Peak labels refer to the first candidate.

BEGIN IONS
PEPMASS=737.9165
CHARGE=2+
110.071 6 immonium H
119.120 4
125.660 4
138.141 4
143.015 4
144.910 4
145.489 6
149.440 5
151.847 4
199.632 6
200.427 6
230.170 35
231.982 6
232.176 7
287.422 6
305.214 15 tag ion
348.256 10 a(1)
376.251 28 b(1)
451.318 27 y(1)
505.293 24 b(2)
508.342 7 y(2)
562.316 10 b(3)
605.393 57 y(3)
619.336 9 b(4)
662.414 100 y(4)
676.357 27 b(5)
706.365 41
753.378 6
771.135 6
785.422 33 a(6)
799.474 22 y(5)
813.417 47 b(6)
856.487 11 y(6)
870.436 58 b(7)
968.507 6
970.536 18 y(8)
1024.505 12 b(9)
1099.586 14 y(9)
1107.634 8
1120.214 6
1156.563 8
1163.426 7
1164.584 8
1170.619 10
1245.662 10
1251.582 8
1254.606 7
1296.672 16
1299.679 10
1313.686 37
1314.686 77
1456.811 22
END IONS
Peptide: [TMTpro]-AEGGGHGPGK[TMTpro]
Assignment confidence: 99%
Cleavages seen: 9 of 9
From protein: 5'-AMP-activated protein kinase subunit beta-2 (Prkab2, Q6PAM0)
Position in protein: 21-30
Precursor neutral mass: 1473.818 Da
Order taken from the database: none

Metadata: The specimen is from Mus musculus. Sample details: strain: C57BL/6J; genotype: wild type; mixed in run: ages 6, 15, 24 and 30 months. The protease used was trypsin. Acquisition was done on Orbitrap Fusion Lumos.